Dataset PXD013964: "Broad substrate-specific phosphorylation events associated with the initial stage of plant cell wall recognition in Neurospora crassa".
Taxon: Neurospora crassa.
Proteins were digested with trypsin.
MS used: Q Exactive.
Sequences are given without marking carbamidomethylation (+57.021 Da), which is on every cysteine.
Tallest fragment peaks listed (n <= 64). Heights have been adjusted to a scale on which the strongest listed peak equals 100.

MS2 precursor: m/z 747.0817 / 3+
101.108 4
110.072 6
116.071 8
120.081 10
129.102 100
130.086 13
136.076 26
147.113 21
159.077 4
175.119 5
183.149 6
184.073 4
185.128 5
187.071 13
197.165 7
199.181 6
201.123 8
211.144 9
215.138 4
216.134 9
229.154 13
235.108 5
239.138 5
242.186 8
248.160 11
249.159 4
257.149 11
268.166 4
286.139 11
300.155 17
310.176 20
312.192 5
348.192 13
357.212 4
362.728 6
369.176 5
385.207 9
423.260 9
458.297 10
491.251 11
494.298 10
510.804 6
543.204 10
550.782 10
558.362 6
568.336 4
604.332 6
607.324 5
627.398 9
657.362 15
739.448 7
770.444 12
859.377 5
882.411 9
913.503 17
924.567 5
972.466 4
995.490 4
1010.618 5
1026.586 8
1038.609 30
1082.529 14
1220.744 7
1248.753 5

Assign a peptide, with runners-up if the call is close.
1. KLTSKPSNEDLLE(+14.02)IYALYK	probable

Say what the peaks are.
| m/z | ion |
|---|---|
| 129.102 | y1-H2O |
| 136.076 | Y immonium |
| 147.113 | y1 |
| 310.176 | y2 |
| 913.503 | y7 |
| 657.362 | y5 |
| 130.086 | y1-NH3 |
| 348.192 | int. IYA |
| 770.444 | y6 |
| 491.251 | int. E(+14.02)IYA |
| 494.298 | y4 |
| 550.782 | b10 2+ |
| 543.204 | int. PSNED |
| 423.260 | y3 |
| 1026.586 | y8 |
| 242.186 | b2 |
| 558.362 | b5 |
| 607.324 | b11 2+ |
| 239.138 | y4-NH3 2+ |
| 101.108 | a1 |

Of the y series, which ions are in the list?
y1, y2, y3, y4, y5, y6, y7 and y8.

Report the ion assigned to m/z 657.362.
m/z 657.362 is labelled y5, which refers to the last 5 residues (YALYK), charge 1+.

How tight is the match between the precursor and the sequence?
+3.8 ppm, based on a calculated m/z of 747.0789.

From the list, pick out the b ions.
b2, b5, b10 and b11.